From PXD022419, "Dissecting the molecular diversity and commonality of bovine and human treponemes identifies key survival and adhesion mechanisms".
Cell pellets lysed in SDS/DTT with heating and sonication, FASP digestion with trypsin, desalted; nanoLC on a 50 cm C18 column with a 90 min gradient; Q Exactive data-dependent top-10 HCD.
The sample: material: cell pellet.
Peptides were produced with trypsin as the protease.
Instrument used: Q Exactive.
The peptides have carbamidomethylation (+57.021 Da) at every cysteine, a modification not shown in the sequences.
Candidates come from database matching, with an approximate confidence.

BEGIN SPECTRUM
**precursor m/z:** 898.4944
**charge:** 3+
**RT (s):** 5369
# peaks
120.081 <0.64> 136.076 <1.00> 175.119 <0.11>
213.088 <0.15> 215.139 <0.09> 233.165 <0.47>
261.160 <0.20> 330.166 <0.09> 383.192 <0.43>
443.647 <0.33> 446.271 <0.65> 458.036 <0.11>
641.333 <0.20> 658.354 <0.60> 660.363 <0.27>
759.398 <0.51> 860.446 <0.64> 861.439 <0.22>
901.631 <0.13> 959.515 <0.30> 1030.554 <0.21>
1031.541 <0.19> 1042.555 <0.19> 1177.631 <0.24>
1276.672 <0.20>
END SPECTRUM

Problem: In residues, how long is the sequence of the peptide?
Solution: Residues: 25.

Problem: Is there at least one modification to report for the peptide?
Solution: No reportable modification.

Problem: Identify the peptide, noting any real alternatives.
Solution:
- IFITNAPVADIYVVFAVTTPDIGTR - firm

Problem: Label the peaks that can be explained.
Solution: Imm-Y (136.076), y4+ (446.271), y8+ (860.446), Imm-F (120.081), y6+ (658.354), y7+ (759.398), a2+ (233.165), internal-PVAD (383.192), y9+ (959.515), b6+ (660.363), y11+ (1177.631), y10+ (1030.554), y6-NH3+ (641.333), b2+ (261.160), y12+ (1276.672), b10+ (1042.555), internal-PD (213.088), y1+ (175.119), internal-IT (215.139)

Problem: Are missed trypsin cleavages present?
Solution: Count: 0.

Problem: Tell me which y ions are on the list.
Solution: y1, y4, y6, y7, y8, y9, y10, y11 and y12.

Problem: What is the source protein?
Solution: Cyclohex-1-ene-1-carbonyl-CoA dehydrogenase (FUT82_13575, A0A0B7GZ80, Treponema phagedenis), residues 155 to 179.